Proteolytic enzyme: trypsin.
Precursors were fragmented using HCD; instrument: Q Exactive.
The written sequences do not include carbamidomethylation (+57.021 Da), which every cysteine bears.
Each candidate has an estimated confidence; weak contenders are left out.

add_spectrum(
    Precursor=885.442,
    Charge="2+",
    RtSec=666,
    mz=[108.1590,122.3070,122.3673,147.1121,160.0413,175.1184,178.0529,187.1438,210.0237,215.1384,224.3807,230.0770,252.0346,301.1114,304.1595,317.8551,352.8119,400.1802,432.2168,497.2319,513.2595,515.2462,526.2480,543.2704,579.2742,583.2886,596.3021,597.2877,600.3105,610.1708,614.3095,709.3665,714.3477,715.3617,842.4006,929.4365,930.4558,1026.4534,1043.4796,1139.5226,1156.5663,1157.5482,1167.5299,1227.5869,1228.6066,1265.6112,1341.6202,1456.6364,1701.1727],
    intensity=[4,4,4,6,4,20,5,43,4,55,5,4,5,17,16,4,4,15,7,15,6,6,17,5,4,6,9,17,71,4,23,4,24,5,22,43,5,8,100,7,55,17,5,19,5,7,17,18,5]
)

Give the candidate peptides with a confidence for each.
#1 TLVDNAINSQNPAQER: 99%

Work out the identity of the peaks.
175.1184 y_1 +R, 304.1595 y_2 +E, 432.2168 y_3 +Q, 600.3105 y_5 +PA, 714.3477 y_6 +N, 842.4006 y_7 +Q, 929.4365 y_8 +S, 1043.4796 y_9 +N, 1156.5663 y_10 +I, 1227.5869 y_11 +A, 1341.6202 y_12 +N, 215.1384 b_2 +TL, 543.2704 b_5 +VDN, 614.3095 b_6 +A, 583.2886 y_5-NH3, 1026.4534 y_9-NH3, 1139.5226 y_10-NH3, 526.2480 b_5-NH3, 596.3021 b_6-H2O, 597.2877 b_6-NH3, 187.1438 a_2, 230.0770 int(DN), 301.1114 int(DNA), 400.1802 int(VDNA)

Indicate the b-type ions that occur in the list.
b2, b5 and b6.

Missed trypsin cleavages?
Missed sites: 0.